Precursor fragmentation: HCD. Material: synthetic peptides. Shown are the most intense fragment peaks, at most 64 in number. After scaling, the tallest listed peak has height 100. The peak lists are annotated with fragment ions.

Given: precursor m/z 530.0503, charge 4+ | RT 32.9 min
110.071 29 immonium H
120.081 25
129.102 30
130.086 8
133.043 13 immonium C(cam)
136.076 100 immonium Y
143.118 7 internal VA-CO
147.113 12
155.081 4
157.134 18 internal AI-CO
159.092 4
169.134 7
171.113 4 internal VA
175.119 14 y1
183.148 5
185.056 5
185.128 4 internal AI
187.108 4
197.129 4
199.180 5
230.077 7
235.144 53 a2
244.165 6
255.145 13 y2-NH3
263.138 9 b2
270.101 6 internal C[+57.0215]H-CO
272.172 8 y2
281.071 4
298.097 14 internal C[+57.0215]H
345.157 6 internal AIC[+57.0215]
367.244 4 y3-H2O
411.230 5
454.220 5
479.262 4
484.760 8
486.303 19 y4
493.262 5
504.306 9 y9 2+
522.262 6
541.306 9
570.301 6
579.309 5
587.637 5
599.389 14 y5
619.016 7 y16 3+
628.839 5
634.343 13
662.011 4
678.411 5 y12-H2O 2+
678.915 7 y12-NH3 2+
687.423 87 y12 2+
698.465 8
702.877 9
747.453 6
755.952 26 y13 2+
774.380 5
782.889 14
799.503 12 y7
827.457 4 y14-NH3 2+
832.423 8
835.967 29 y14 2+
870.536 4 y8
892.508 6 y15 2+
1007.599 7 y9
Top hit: YVAIC[+57.0215]HPLRHATVLTLPR [secure, 99%]
Theoretical neutral mass: 2116.1728 Da | Share of listed intensity explained: 67% | Precursor neutral mass: 2116.172 Da